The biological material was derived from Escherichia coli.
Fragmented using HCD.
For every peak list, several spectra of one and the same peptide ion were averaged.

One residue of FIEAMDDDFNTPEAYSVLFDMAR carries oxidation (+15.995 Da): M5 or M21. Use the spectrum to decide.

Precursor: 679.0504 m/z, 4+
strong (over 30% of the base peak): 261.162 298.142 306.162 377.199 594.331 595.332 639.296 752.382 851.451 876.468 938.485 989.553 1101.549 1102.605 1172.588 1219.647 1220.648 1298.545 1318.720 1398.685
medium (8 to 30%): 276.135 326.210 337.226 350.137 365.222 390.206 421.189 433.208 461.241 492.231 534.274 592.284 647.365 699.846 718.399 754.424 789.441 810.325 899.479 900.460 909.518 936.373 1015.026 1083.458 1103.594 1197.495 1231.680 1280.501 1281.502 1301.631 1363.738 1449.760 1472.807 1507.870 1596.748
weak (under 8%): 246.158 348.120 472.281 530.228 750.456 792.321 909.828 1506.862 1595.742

Evidence: y6 at 752.382, y8 at 938.485 and y12 at 1398.685. Fits M5. Does not fit M21. The modification is on M5: FIEAM[Oxidation]DDDFNTPEAYSVLFDMAR.

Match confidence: secure, 99%
Peak assignments: 752.382 = y6, 938.485 = y8, 1398.685 = y12, 639.296 = y5, 1101.549 = y9, 851.451 = y7, 298.142 = int(PEA), 1172.588 = y10, 261.162 = b2, 377.199 = y3, 699.846 = y12²⁺, 492.231 = y4, 1301.631 = y11, 390.206 = b3, 461.241 = b4, 1596.748 = y14-NH3, 246.158 = y2, 348.120 = int(EAM[Oxidation])